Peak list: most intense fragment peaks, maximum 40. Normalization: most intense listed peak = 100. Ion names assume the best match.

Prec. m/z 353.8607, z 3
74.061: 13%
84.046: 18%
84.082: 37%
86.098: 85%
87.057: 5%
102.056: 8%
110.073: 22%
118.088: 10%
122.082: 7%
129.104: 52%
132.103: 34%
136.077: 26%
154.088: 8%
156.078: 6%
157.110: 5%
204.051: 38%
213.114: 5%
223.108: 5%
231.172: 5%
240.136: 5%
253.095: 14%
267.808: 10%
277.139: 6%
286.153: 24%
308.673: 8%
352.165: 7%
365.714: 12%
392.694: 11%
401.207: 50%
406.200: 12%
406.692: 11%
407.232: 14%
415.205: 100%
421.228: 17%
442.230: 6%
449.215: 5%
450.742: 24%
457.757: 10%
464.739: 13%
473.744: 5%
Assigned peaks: y1 +L (132.103); y2 +V (231.172); b2 +RE (286.153); b3 +Y (449.215); b6^2 +KDH (415.205); b7^2 +V (464.739); b6-H2O^2 (406.200); b6-NH3^2 (406.692); internal-DH (253.095); internal-DHV (352.165); immonium E-H2O (84.046); immonium K-NH3 (84.082); immonium L/I (86.098); immonium E (102.056); immonium H (110.073); immonium Y (136.077)
Assignment: REYKDHVL
ID confidence: 99%
Modified residues: none
Theoretical neutral mass: 1058.5509 Da
Matched intensity: 56%
Backbone bonds with an ion: 4 of 7
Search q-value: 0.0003
Source protein: General transcription factor 3C polypeptide 1 (GTF3C1, Q12789)
Protein positions: 1457-1464
Organism: Homo sapiens
Order taken from the database: R1-E2, K4-H6

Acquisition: The sample was prepared from Homo sapiens. Recorded for this sample: strain: HAP1; material: cultured cells; extract: HLA class I immunopeptides (W6/32 immunoprecipitation). Enzyme field: none; sample not digested. The fragmentation method was HCD, and the measurements were made on Q Exactive HF.